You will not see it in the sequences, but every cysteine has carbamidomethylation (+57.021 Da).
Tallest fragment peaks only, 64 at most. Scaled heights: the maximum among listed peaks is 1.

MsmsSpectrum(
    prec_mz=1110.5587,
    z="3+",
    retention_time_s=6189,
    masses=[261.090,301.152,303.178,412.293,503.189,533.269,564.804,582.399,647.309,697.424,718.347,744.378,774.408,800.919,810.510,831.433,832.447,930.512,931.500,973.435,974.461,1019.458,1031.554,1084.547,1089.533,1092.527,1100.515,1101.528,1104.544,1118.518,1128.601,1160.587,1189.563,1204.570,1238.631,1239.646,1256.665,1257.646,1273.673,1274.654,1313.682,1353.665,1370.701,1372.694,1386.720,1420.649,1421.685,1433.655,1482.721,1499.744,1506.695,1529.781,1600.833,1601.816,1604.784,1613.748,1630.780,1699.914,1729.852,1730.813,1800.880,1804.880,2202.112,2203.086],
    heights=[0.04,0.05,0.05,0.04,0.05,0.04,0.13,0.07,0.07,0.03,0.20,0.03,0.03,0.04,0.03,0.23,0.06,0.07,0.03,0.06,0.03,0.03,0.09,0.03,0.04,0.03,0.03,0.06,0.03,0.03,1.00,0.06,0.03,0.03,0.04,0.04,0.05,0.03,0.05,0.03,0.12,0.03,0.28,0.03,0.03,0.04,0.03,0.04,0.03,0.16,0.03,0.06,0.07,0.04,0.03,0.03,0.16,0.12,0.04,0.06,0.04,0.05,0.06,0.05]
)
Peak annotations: internal ME (261.090) | y3 (303.178) | b4 (412.293) | y5 (533.269) | y11²⁺ (564.804) | b6 (582.399) | y6 (647.309) | b7 (697.424) | y7 (718.347) | b16²⁺ (800.919) | b8 (810.510) | y8 (831.433) | y9 (930.512) | y10 (1031.554) | b22-H2O²⁺ (1092.527) | b22²⁺ (1101.528) | precursor-H2O³⁺ (1104.544) | y11 (1128.601) | y12-H2O (1238.631) | y12-NH3 (1239.646) | y12 (1256.665) | y13 (1313.682) | y14-NH3 (1353.665) | y14 (1370.701) | y15-NH3 (1482.721) | y15 (1499.744) | b15 (1529.781) | b16 (1600.833) | y16-NH3 (1613.748) | y16 (1630.780) | b17 (1699.914) | y17 (1729.852) | y18 (1800.880) | b22 (2202.112)
Putative IDs:
#1 GKIIGIDLGTTNSCVAVMEGGQPTVIANTEGAR 90%
Calculated monoisotopic mass: 3328.6755 Da; Precursor mass error: -6.4 ppm; Explained intensity: 75%; Neutral mass: 3328.654 Da

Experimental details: Peptides were generated by digestion with trypsin.